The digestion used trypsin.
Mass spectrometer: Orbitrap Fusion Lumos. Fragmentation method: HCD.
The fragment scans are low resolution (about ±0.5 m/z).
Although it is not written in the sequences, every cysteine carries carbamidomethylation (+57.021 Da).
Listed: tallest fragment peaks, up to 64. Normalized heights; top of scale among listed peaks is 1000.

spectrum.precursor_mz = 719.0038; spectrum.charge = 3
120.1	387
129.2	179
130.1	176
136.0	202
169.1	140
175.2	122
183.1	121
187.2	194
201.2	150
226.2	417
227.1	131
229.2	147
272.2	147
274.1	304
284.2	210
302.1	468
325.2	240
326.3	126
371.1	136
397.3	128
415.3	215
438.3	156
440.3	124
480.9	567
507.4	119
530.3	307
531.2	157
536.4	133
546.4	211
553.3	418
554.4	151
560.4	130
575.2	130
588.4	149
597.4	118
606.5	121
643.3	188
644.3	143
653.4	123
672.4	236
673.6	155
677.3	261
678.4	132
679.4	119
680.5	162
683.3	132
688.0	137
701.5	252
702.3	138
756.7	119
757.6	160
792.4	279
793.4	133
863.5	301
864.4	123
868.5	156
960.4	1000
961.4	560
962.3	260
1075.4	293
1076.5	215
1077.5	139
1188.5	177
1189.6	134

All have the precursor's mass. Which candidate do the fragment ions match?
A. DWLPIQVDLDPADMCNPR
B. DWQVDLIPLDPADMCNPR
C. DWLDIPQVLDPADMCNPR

Choose C, DWLDIPQVLDPADMCNPR.

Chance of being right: 0.99
Fragment matches: 175.2 = y_1+ | 272.2 = y_2+ | 274.1 = a_2+ | 284.2 = b_2-H2O+ | 302.1 = b_2+ | 397.3 = b_3-H2O+ | 415.3 = b_3+ | 480.9 = y_8++ | 530.3 = b_4+ | 546.4 = y_4+ | 643.3 = b_5+ | 677.3 = y_5+ | 678.4 = y_5+ iso1 | 792.4 = y_6+ | 793.4 = y_6+ iso1 | 863.5 = y_7+ | 864.4 = y_7+ iso1 | 868.5 = b_7+ | 960.4 = y_8+ | 961.4 = y_8+ iso1 | 1075.4 = y_9+ | 1076.5 = y_9+ iso1 | 1188.5 = y_10+ | 1189.6 = y_10+ iso1